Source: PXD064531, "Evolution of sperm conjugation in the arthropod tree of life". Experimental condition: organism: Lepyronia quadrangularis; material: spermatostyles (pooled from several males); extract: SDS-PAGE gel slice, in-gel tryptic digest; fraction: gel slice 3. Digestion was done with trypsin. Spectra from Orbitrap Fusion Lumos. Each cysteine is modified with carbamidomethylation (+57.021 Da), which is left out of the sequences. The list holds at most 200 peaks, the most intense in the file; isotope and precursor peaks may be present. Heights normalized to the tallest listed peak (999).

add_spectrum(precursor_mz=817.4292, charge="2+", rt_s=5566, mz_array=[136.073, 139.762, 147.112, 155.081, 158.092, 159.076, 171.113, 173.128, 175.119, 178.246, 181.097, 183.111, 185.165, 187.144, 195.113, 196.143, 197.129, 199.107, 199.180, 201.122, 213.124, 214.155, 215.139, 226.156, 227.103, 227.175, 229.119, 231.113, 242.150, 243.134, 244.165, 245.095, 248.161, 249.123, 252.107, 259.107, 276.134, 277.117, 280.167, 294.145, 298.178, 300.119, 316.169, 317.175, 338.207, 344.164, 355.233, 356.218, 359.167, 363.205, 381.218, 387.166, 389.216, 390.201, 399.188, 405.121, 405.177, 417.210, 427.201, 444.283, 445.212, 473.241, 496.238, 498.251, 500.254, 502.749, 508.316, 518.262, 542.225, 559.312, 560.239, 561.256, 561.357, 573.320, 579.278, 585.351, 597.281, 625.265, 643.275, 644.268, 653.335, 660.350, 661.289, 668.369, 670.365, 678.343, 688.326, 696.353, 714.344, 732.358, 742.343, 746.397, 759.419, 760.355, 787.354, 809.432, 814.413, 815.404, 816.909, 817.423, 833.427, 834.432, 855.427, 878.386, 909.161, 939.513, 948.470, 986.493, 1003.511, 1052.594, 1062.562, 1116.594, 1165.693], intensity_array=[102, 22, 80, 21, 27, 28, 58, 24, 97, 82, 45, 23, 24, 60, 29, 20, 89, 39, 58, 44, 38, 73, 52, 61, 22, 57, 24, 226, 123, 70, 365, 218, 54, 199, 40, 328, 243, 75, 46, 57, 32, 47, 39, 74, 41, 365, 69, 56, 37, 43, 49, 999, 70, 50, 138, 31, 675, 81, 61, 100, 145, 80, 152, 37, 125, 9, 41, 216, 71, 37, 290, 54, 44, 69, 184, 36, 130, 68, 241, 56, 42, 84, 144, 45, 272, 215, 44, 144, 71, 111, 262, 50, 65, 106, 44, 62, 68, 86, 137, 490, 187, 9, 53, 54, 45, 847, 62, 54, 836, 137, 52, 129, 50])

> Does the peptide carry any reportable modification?
Yes. Modification(s): oxidation on M7.

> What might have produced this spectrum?
EFQLLPM(ox)VTDTVPK
Match confidence: 99%

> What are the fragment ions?
147.112: y1
226.156: y2-18
244.165: y2
249.123: a2
259.107: b2-18
277.117: b2
280.167: int TVP-18
298.178: int TVP
344.164: int PM(ox)V
355.233: int QLL
387.166: b3-18
389.216: int FQL
405.177: b3
444.283: y4
445.212: int PM(ox)VT
500.254: b4-18
518.262: b4
559.312: y5
560.239: int PM(ox)VTD
660.350: y6
661.289: int PM(ox)VTDT
670.365: y12-18^2+
759.419: y7
817.423: precursor^2+
939.513: y9-64
986.493: y9-17
1003.511: y9
1052.594: y10-64
1116.594: y10

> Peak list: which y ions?
y1, y2, y4, y5, y6, y7, y9 and y10.